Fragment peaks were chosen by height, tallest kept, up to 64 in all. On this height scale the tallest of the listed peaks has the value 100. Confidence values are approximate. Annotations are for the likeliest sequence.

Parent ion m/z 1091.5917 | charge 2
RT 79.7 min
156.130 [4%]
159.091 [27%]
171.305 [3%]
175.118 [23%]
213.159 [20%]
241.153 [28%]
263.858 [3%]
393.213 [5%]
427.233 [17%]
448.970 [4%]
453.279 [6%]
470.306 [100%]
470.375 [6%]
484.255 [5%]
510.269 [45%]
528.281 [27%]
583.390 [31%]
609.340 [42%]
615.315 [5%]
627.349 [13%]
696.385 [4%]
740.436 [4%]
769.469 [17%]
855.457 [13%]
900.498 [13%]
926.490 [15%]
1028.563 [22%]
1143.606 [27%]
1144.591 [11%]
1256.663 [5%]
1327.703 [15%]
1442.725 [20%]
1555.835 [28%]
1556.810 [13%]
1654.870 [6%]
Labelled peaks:
175.118  y1 +R
470.306  y4 +PVV
583.390  y5 +L
769.469  y6 +W
900.498  y7 +M
1028.563  y8 +Q
1143.606  y9 +D
1256.663  y10 +I
1327.703  y11 +A
1442.725  y12 +D
1555.835  y13 +L
1654.870  y14 +V
241.153  b2 +(+26.02)-TL
427.233  b3 +W
528.281  b4 +T
627.349  b5 +V
740.436  b6 +L
855.457  b7 +D
926.490  b8 +A
453.279  y4-NH3
510.269  b4-H2O
609.340  b5-H2O
213.159  a2
159.091  imm(W)
Ranking: {"(+26.02)-TLWTVLDAIDQMWLPVVR": "probable, 90%"}
Mods: an acetaldehyde adduct on the N-terminus
Explained intensity: 90%
Neutral mass: 2181.169 Da
Residues whose order the peaks leave open: T1-L2, P15-V17

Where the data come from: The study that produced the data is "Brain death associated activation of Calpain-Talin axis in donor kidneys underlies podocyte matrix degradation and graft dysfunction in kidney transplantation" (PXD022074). The sample derives from Homo sapiens. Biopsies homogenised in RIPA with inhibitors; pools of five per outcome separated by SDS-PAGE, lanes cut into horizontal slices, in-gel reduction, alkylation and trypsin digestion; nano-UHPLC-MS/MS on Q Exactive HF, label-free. Sample conditions: run type: fraction series; material: kidney cortex biopsy, pooled; fraction: gel slice 19. The protease here was trypsin. Which instrument? Q Exactive HF.